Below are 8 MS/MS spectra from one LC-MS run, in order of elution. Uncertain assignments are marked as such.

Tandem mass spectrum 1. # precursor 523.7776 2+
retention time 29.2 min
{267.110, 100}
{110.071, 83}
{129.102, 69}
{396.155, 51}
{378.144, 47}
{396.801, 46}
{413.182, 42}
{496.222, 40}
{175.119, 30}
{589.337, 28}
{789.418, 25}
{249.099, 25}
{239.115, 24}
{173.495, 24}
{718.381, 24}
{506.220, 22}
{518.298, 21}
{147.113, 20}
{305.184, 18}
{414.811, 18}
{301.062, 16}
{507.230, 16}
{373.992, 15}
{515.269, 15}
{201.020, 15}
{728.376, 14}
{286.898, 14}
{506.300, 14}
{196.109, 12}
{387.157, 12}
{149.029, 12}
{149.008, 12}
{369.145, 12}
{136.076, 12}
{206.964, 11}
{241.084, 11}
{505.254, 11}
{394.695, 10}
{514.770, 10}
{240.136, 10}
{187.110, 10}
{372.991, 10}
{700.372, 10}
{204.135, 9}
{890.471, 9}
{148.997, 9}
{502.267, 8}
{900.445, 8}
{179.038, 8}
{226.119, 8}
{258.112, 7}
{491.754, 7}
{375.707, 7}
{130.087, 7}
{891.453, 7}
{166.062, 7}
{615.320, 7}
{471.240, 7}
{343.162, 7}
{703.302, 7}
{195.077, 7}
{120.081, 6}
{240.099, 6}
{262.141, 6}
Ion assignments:
147.113	y1+
204.135	y2+
305.184	y3+
518.298	y6+
589.337	y7+
718.381	y8+
789.418	y9+
890.471	y10+
900.445	b10+
130.087	y1-NH3+
187.110	y2-NH3+
700.372	y8-H2O+
240.136	b2-H2O+
129.102	a1+
514.770	p-H2O++
515.269	p-NH3++
240.099	EAG-H2O internal
258.112	EAG internal
ID: (fo)-KTAEAGGVTGK (low); K(fo)TAEAGGVTGK (very low)
Positional isomers that this scan does not fully resolve.

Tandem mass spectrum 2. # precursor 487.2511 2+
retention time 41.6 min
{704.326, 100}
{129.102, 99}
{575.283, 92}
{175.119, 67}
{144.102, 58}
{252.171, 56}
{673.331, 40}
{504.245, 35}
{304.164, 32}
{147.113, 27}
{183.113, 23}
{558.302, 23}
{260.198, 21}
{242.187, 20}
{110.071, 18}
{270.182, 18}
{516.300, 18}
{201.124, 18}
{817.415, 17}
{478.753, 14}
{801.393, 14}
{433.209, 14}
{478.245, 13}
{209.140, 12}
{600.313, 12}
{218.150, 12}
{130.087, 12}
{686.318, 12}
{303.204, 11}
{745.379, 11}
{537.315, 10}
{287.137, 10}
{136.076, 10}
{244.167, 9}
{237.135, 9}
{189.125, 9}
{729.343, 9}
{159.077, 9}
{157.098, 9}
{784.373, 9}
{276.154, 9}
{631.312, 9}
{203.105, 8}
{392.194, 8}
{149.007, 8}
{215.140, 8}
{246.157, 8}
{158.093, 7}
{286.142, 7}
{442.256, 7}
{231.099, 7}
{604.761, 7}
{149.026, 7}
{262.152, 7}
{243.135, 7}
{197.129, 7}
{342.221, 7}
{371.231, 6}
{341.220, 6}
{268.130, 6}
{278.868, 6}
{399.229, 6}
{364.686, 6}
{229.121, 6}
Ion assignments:
175.119	y1+
304.164	y2+
433.209	y3+
504.245	y4+
575.283	y5+
704.326	y6+
817.415	y7+
157.098	b1+
270.182	b2+
399.229	b3+
158.093	y1-NH3+
287.137	y2-NH3+
686.318	y6-H2O+
252.171	b2-H2O+
262.152	b5-H2O++
129.102	a1+
242.187	a2+
371.231	a3+
478.245	p-H2O++
215.140	LE-CO internal
243.135	LE internal
ID: (fo)-KLEAAEER (high); K(fo)LEAAEER (very low)
Positional isomers that this scan does not fully resolve.
Backbone bonds with an ion: 7 of 7; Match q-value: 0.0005

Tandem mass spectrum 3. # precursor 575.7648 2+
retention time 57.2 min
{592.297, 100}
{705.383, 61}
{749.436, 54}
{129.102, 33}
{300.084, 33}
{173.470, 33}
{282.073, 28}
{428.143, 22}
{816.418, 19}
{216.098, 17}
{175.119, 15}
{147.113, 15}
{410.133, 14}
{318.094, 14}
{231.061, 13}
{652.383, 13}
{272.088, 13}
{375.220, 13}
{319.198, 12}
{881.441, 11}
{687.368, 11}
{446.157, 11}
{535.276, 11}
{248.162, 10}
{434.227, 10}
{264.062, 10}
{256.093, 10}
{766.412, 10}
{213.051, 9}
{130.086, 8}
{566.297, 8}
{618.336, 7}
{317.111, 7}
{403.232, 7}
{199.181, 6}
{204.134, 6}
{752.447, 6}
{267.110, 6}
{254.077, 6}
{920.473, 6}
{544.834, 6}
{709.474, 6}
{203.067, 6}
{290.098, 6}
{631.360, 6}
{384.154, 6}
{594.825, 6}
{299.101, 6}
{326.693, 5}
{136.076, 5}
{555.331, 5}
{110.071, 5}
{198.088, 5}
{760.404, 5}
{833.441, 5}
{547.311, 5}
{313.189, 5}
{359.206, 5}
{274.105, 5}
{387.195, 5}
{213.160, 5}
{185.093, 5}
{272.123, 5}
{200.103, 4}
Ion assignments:
147.113	y1+
248.162	y2+
319.198	y3+
434.227	y4+
535.276	y5+
592.297	y6+
705.383	y7+
833.441	y8+
920.473	y9+
231.061	b2+
318.094	b3+
446.157	b4+
129.102	y1-H2O+
130.086	y1-NH3+
687.368	y7-H2O+
816.418	y8-NH3+
213.051	b2-H2O+
300.084	b3-H2O+
428.143	b4-H2O+
203.067	a2+
290.098	a3+
198.088	SQ-H2O internal
216.098	SQ internal
256.093	GTD-H2O internal
274.105	GTD internal
ID: (fo)-DSSQLGTDATK (moderate); DS(fo)SQLGTDATK (very low)
Positional isomers that this scan does not fully resolve.

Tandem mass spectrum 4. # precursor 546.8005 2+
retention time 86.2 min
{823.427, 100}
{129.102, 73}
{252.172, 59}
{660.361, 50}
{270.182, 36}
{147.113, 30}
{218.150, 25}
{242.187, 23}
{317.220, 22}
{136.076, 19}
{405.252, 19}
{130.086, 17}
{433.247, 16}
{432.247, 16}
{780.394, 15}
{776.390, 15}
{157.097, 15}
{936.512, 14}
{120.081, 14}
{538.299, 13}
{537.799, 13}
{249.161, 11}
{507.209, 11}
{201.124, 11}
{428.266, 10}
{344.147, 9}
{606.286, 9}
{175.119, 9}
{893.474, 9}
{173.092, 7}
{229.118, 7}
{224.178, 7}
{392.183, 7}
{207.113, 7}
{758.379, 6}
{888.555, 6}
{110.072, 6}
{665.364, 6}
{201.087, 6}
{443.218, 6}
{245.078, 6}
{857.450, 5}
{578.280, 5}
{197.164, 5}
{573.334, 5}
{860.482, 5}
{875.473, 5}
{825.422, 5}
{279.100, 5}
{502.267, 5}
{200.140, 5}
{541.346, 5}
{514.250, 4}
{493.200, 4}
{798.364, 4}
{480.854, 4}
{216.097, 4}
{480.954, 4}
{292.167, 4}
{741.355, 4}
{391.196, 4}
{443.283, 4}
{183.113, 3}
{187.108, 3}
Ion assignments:
147.113	y1+
218.150	y2+
317.220	y3+
432.247	y4+
660.361	y6+
823.427	y7+
936.512	y8+
157.097	b1+
270.182	b2+
433.247	b3+
776.390	b6+
130.086	y1-NH3+
200.140	y2-H2O+
201.124	y2-NH3+
252.172	b2-H2O+
758.379	b6-H2O+
857.450	b7-H2O+
129.102	a1+
242.187	a2+
405.252	a3+
537.799	p-H2O++
538.299	p-NH3++
229.118	DI internal
279.100	YD internal
344.147	DID internal
392.183	LYD internal
443.218	DIDV internal
507.209	YDID internal
136.076	imm(Y)
ID: (fo)-KLYDIDVAK (high)
Backbone bonds with an ion: 7 of 8; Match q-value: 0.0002

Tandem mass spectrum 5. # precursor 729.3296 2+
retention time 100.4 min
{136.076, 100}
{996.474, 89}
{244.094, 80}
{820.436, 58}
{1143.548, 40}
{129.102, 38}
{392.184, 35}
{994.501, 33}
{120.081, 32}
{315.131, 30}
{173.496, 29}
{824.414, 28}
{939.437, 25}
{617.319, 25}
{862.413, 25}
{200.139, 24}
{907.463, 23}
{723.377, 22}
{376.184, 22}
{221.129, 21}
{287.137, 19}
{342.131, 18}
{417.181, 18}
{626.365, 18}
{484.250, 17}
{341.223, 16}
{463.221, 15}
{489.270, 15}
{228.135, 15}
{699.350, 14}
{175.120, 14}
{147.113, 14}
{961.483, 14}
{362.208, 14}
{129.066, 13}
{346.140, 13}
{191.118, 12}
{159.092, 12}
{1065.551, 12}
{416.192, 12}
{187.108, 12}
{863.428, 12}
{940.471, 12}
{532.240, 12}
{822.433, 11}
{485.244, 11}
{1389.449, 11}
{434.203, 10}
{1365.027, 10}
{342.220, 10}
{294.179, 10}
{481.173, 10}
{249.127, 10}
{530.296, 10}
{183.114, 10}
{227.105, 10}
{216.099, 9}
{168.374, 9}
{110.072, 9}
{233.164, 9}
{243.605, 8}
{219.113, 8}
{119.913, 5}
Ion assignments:
147.113	y1+
376.184	y3+
489.270	y4+
723.377	y6+
824.414	y7+
939.437	y8+
996.474	y9+
1143.548	y10+
129.066	b2+
244.094	b3+
315.131	b4+
129.102	y1-H2O+
216.099	a3+
287.137	a4+
120.081	imm(F)
ID: AGDAFGDTSFLNS(fo)K (high)
Backbone bonds with an ion: 10 of 13; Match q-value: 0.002

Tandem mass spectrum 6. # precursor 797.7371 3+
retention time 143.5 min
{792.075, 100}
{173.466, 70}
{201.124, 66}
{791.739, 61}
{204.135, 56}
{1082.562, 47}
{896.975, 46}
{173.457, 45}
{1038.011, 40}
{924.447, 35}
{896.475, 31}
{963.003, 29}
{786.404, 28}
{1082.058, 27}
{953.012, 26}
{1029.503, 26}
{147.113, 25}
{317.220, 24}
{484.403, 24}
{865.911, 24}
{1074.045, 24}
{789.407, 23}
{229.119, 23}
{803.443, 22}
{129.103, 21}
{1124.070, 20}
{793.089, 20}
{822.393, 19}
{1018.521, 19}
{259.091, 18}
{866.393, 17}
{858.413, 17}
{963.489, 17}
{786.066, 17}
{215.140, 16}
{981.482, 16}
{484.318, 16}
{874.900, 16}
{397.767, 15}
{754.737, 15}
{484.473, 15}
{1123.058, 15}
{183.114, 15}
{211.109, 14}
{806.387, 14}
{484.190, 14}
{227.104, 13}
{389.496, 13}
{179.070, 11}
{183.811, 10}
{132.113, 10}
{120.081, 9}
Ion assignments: nothing assigned
ID: no peptide assigned

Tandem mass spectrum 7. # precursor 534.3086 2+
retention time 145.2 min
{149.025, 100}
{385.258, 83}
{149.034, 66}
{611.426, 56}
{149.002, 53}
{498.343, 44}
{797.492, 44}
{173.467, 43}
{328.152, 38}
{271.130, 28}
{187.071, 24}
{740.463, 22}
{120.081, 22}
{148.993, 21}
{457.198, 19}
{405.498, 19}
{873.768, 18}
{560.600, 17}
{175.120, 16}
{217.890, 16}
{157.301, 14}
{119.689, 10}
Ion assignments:
175.120	y1+
385.258	y3+
498.343	y4+
611.426	y5+
740.463	y6+
797.492	y7+
271.130	b2+
328.152	b3+
457.198	b4+
187.071	GE internal
ID: (fo)-ELGELIPLR (high)
Backbone bonds with an ion: 6 of 8; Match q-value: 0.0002

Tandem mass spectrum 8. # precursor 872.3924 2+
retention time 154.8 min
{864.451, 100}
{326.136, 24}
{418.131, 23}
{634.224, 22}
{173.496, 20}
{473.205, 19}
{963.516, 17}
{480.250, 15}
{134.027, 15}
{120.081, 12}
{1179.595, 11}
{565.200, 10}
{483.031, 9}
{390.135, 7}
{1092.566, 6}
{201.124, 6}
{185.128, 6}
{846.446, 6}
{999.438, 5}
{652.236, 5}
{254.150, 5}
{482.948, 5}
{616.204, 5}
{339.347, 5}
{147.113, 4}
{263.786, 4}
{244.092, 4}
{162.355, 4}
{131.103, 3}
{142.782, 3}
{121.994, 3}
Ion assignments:
147.113	y1+
480.250	y4+
864.451	y8+
963.516	y9+
1092.566	y10+
1179.595	y11+
418.131	b3+
565.200	b4+
652.236	b5+
846.446	y8-H2O+
634.224	b5-H2O+
390.135	a3+
120.081	imm(F)
ID: (fo)-IDC(cm)FSEVPTSVFGEK (high)
Backbone bonds with an ion: 7 of 14; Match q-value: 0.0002

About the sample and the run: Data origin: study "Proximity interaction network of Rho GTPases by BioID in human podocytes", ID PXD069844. Organism(s): Homo sapiens. Sample details: material: immortalized podocytes, streptavidin pulldown; treatment: BioID bait Cdc42; genotype: wild type. Proteins were digested with trypsin. Mass spectrometer used: Orbitrap Fusion.